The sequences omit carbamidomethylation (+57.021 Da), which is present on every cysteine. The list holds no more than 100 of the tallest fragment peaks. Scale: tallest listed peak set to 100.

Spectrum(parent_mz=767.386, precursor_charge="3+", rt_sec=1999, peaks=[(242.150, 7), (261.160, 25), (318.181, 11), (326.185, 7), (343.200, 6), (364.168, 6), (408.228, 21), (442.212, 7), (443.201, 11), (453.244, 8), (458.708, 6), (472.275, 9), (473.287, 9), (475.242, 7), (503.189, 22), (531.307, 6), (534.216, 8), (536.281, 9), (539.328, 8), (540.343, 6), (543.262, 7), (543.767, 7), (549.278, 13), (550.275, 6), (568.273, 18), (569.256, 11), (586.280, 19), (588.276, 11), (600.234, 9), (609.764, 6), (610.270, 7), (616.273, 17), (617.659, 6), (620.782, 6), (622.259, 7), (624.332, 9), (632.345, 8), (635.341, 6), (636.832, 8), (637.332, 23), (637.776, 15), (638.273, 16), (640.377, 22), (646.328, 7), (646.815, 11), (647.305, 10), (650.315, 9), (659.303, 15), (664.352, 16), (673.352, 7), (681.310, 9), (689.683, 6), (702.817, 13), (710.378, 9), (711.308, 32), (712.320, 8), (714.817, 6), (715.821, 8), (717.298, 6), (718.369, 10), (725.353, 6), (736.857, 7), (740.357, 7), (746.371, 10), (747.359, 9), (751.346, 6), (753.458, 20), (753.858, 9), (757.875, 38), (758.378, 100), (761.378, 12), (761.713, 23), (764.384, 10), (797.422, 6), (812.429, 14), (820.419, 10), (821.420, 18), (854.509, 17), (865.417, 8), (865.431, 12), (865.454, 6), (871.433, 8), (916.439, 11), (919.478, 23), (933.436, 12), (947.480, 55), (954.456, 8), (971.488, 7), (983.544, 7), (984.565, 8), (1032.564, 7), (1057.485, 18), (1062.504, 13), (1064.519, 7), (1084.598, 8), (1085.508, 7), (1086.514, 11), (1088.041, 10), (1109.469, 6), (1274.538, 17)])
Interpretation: KTEIYETYGMTETITHIAAK
P(correct): 99%
Monoisotopic mass: 2299.1406 Da | Bond coverage: 14 of 19 | Precursor neutral mass: 2299.136 Da | Residues the ladder does not order: T2-E3, H16-K20
Fragment assignments:
472.28 → b4+
539.33 → y5+
543.26 → b9++
543.77 → b9++ M+1
635.34 → b5+
636.83 → y12++
640.38 → y6+
659.30 → b11++
714.82 → b12-H2O++
718.37 → y13++
746.37 → b6-H2O+
747.36 → b6-NH3+
753.46 → y7+
761.38 → prec-H2O+++
761.71 → prec-NH3+++
764.38 → b6+
854.51 → y8+
865.43 → b7+
971.49 → y17++
983.54 → y9+
1084.60 → y10+
1085.51 → b9+
1086.51 → y19++
Likely also present: IFGCGESFTQFNK (2+), giving b2+ 261.16, b3+ 318.18, y4+ 536.28, y5+ 637.33, y7+ 871.43, y11+ 1274.54

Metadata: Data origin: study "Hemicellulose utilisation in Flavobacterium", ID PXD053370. This sample is of Flavobacterium sp. F52 origin. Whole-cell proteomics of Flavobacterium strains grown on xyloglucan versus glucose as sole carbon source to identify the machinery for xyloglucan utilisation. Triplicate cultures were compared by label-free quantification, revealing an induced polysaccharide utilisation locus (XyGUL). Sample conditions: strain: DSM2064 (UW101); material: whole cells; medium: minimal A medium with xyloglucan. Proteolytic enzyme: trypsin. Spectrometer: Orbitrap Fusion.